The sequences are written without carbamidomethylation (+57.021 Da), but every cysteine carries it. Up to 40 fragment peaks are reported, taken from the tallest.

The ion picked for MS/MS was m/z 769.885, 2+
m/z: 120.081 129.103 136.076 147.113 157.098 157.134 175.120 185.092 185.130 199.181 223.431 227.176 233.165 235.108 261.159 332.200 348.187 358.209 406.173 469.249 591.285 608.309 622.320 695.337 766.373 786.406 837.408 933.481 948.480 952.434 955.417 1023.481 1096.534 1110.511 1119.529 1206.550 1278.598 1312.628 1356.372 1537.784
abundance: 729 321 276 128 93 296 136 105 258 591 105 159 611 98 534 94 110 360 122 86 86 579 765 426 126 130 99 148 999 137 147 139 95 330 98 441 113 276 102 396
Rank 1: LFAPSADAASPYNSK, probability 0.90
Mods: none
Calculated monoisotopic mass: 1537.7413 Da
Share of listed intensity explained: 46%
Cleavages seen: 11 of 14
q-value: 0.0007
Observed mass: 1537.755 Da
Order taken from the database: L1-F2, P11-Y12, N13-S14
Fragment matches:
F immonium 120.081
y1-H2O 129.103
Y immonium 136.076
y1 147.113
internal-PS-CO 157.098
internal-PS 185.092
a2 233.165
b2 261.159
b3 332.200
y3 348.187
y5-NH3 591.285
y5 608.309
y6 695.337
y7 766.373
y8 837.408
y9 952.434
y10 1023.481
y11 1110.511
y13 1278.598

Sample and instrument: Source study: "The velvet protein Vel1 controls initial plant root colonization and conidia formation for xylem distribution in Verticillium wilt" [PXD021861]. This sample is of Verticillium dahliae JR2 origin. Mycelium grown 72 h in potato dextrose medium; lysate GFP-Trap pull-down, glycine elution, chloroform-methanol precipitation, RapiGest, trypsin digestion, StageTip cleanup; nanoLC on PepMap C18 50 cm column, Q Exactive HF, HCD, label-free quantification. Experimental condition: strain: JR2; material: mycelium; medium: potato dextrose medium; time: 72 h growth; extract: GFP-Trap affinity pull-down. The peptides result from digestion with trypsin. MS used: Q Exactive HF. These are deconvoluted peaks, so an ion of higher charge, the precursor included, can appear at its 1+ m/z.